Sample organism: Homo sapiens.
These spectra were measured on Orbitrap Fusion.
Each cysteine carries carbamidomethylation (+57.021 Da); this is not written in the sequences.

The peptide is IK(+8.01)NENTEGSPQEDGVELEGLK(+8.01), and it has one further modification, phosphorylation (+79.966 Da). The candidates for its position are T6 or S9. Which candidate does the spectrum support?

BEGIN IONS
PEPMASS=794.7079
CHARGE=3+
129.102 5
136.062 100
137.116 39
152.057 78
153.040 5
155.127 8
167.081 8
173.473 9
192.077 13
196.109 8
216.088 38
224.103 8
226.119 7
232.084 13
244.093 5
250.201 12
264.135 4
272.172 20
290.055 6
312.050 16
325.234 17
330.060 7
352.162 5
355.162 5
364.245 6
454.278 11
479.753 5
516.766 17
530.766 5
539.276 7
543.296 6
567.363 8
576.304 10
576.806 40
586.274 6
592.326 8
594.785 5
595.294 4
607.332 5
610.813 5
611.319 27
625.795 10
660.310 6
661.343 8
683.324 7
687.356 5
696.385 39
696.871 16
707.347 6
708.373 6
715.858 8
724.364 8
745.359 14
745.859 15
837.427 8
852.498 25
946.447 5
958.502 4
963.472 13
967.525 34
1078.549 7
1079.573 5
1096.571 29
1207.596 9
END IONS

The site is S9, and the peptide is written IK(+8.01)NENTEGS(+79.97)PQEDGVELEGLK(+8.01). For b6 at 708.373 and b7 at 837.427, S9 gives a match and placement on T6 gives none.

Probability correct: 0.99
Peak identities: 137.116 -> y1-H2O; 155.127 -> y1; 250.201 -> b2; 325.234 -> y3; 355.162 -> internal PQE; 364.245 -> b3; 454.278 -> y4; 530.766 -> b10-H3PO4++; 567.363 -> y5; 607.332 -> b5; 661.343 -> y12++; 708.373 -> b6; 724.364 -> y14-H3PO4++; 837.427 -> b7; 852.498 -> y8; 963.472 -> b9-H3PO4; 967.525 -> y9; 1078.549 -> y10-H2O; 1096.571 -> y10; 1207.596 -> y11-NH3